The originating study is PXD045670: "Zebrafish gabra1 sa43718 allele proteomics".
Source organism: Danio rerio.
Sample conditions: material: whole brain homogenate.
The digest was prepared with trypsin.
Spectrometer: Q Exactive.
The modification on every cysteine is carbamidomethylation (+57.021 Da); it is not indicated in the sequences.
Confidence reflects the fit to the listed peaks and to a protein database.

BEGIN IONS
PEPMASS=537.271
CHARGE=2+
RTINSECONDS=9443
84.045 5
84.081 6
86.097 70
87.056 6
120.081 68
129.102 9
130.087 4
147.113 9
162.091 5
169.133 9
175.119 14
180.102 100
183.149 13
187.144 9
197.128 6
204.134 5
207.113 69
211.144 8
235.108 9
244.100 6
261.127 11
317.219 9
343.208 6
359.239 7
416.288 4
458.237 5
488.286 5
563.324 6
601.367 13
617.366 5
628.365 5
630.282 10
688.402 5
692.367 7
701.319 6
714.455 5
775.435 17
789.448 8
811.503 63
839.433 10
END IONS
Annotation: y1 +K = 147.113, y3 +GL = 317.219, y4 +V = 416.288, y5 +M[Oxidation] = 563.324, y6 +E = 692.367, y7 +F = 839.433, b2 +SF = 235.108, y1-18 = 129.102, y1-17 = 130.087, y6-64 = 628.365, y7-64 = 775.435, a2 = 207.113, Imm-E-18 = 84.045, Imm-K-17 = 84.081, Imm-L/I = 86.097, Imm-F = 120.081
Peptide: SFFEM[Oxidation]VGLK [secure]
PTMs: oxidation on M5
Molecular formula: C50H76N10O14S
Matched intensity: 48%
Bonds covered: 6 of 8
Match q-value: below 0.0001
Protein: Parvalbumin 6 isoform X1 (pvalb6, A0AC58IIH2)
Location: 122-130
Organism: Danio rerio
Measured neutral mass: 1072.527 Da